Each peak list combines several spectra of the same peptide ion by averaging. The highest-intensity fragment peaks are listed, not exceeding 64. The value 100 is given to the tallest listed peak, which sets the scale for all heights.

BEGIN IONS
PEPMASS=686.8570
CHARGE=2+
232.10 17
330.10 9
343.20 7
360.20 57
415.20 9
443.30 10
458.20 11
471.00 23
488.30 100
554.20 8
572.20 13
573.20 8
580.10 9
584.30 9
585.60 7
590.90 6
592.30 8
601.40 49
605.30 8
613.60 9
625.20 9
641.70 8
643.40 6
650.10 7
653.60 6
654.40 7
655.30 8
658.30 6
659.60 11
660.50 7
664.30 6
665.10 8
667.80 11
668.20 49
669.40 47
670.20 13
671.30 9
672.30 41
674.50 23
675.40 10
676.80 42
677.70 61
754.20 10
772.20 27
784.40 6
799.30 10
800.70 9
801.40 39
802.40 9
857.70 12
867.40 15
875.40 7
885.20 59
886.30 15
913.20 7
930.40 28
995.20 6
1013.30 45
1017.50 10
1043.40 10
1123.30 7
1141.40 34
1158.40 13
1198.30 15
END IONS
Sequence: LTDLEEALQQGR
Estimated confidence: near certain
PTMs: none
Chemical formula: C57H97N17O22
Intensity explained: 62%
Bond coverage: 9 of 11
Species: Rattus norvegicus
Ions assigned: 232.10 y2, 330.10 b3, 343.20 y3-NH3, 360.20 y3, 415.20 a4, 443.30 b4, 488.30 y4, 554.20 b5-H2O, 572.20 b5, 584.30 y5-NH3, 601.40 y5, 654.40 y6-H2O, 655.30 y6-NH3, 672.30 y6, 677.70 precursor-H2O++, 754.20 b7-H2O, 772.20 b7, 784.40 y7-NH3, 801.40 y7, 802.40 y7 13C, 867.40 b8-H2O, 885.20 b8, 886.30 b8 13C, 930.40 y8, 1013.30 b9, 1043.40 y9, 1123.30 b10-H2O, 1141.40 b10, 1158.40 y10

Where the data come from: The sample derives from Rattus norvegicus. Peptide fragmentation: CID. The fragment scans are low resolution (about ±0.5 m/z).